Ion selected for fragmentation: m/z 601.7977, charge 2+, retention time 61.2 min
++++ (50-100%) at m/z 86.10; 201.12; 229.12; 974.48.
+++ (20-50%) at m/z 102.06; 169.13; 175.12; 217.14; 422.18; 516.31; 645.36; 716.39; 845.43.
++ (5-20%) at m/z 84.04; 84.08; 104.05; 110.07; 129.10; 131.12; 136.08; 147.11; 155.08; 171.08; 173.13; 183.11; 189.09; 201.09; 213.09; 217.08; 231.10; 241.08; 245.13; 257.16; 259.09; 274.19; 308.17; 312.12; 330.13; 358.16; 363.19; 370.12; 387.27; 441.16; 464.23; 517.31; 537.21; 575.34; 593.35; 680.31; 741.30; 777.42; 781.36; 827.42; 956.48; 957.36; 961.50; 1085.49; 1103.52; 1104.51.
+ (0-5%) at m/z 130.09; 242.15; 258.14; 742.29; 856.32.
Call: VEEEAEEIVR (secure, 99%)
Molecular formula: C50H83N13O21 | Calculated mass: 1201.5826 Da | Share of listed intensity explained: 61% | Bond coverage: 9 of 9 | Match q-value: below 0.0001 | Protein's organism: Glycine max | Precursor neutral mass: 1201.581 Da | Order taken from the database: none
Labelled peaks:
ion	m/z
y1	175.12
y2	274.19
y3	387.27
y4	516.31
y5	645.36
y6	716.39
y7	845.43
y8	974.48
y9	1103.52
b2	229.12
b3	358.16
y2-NH3	257.16
y7-H2O	827.42
a2	201.12
internal EA	201.09
internal EE-CO	231.10
internal EE-H2O	241.08
internal EE	259.09
internal EEA-H2O	312.12
internal EEA	330.13
imm(E-H2O)	84.04
imm(L/I)	86.10
imm(E)	102.06

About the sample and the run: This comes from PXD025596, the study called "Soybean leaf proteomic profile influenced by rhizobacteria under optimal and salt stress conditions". Source organism: Glycine max. The sample: material: leaf; setting: growth chamber, vermiculite; time: 28 days after planting. Digestion of the proteins employed trypsin. Acquired on Q Exactive HF.